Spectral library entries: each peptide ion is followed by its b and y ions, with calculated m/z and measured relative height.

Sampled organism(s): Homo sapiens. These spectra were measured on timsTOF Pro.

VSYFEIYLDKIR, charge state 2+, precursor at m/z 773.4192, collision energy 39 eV
-----
350.171: 278 (b3+)
416.298: 698 (y3+)
531.325: 444 (y4+)
626.282: 341 (b5+)
644.409: 421 (y5+)
739.366: 532 (b6+)
807.472: 1000 (y6+)
920.556: 405 (y7+)
1049.599: 254 (y8+)
1196.667: 95 (y9+)
1359.731: 79 (y10+)
1446.763: 182 (y11+)
-----

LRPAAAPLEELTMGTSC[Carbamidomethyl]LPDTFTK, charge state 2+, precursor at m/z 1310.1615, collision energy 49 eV
-----
496.277: 1000 (y4+)
580.357: 469 (b6+)
708.356: 312 (y6+)
821.440: 688 (y7+)
919.536: 344 (b9+)
1226.572: 312 (y11+)
1458.660: 656 (y13+)
-----

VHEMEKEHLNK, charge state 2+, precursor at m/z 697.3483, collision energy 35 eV
-----
237.135: 606 (b2+)
261.156: 616 (y2+)
366.177: 596 (b3+)
497.218: 475 (b4+)
511.299: 1000 (y4+)
626.260: 111 (b5+)
640.341: 748 (y5+)
754.355: 222 (b6+)
768.436: 313 (y6+)
883.398: 778 (b7+)
897.479: 374 (y7+)
1020.457: 303 (b8+)
1028.519: 222 (y8+)
1133.541: 232 (b9+)
1157.562: 414 (y9+)
-----

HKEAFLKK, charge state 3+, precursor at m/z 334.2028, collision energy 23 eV
-----
233.624: 589 (b4++)
266.161: 669 (b2+)
268.184: 903 (y4++)
275.208: 1000 (y2+)
307.158: 403 (b5++)
388.292: 516 (y3+)
395.204: 548 (b3+)
466.241: 323 (b4+)
535.360: 161 (y4+)
613.309: 290 (b5+)
735.440: 452 (y6+)
-----

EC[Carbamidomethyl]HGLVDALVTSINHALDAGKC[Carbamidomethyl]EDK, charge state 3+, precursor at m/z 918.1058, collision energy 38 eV
-----
290.081: 312 (b2+)
427.139: 468 (b3+)
484.161: 428 (b4+)
498.234: 597 (b9++)
551.213: 896 (y4+)
597.245: 480 (b5+)
622.290: 636 (y11++)
679.308: 364 (y5+)
679.312: 520 (y12++)
696.313: 130 (b6+)
735.854: 273 (y13++)
807.367: 130 (y7+)
811.340: 143 (b7+)
829.894: 390 (y15++)
859.420: 377 (b16++)
882.377: 130 (b8+)
915.962: 480 (b17++)
922.393: 156 (y8+)
935.970: 312 (y17++)
971.489: 1000 (y18++)
973.475: 584 (b18++)
1029.002: 584 (y19++)
1035.478: 559 (y9+)
1037.505: 364 (b20++)
1078.536: 299 (y20++)
1094.530: 416 (b10+)
1135.078: 156 (y21++)
1163.589: 325 (y22++)
1303.602: 325 (b24++)
-----

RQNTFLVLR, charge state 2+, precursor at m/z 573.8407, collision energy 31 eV
-----
387.271: 1000 (y3+)
399.210: 122 (b3+)
500.258: 224 (b4+)
500.355: 326 (y4+)
647.326: 857 (b5+)
647.424: 582 (y5+)
748.472: 469 (y6+)
760.410: 418 (b6+)
859.478: 112 (b7+)
862.515: 857 (y7+)
972.562: 306 (b8+)
990.573: 245 (y8+)
-----

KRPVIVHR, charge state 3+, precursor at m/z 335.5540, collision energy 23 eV
-----
285.203: 558 (b2+)
312.178: 378 (y2+)
382.256: 46 (b3+)
411.246: 1000 (y3+)
481.325: 972 (b4+)
524.330: 267 (y4+)
594.409: 171 (b5+)
623.399: 97 (y5+)
720.452: 189 (y6+)
-----

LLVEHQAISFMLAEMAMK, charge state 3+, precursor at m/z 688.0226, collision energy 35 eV
-----
278.153: 541 (y2+)
349.190: 741 (y3+)
396.224: 247 (b7++)
480.231: 1000 (y4+)
496.282: 588 (b9++)
592.345: 271 (b5+)
609.273: 247 (y5+)
635.337: 247 (b11++)
680.311: 518 (y6+)
691.879: 706 (b12++)
720.404: 235 (b6+)
791.441: 776 (b7+)
793.395: 659 (y7+)
804.391: 706 (y14++)
904.525: 341 (b8+)
924.435: 388 (y8+)
991.557: 294 (b9+)
1071.504: 482 (y9+)
1138.625: 259 (b10+)
1158.536: 459 (y10+)
1269.666: 153 (b11+)
-----

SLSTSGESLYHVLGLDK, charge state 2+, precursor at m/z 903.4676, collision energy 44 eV
-----
262.140: 803 (y2+)
288.155: 803 (b3+)
375.224: 132 (y3+)
389.203: 421 (b4+)
432.245: 1000 (y4+)
533.257: 974 (b6+)
545.329: 776 (y5+)
644.398: 750 (y6+)
781.457: 579 (y7+)
944.520: 276 (y8+)
1144.636: 145 (y10+)
1261.606: 619 (b12+)
1273.679: 132 (y11+)
1330.700: 145 (y12+)
1417.732: 132 (y13+)
-----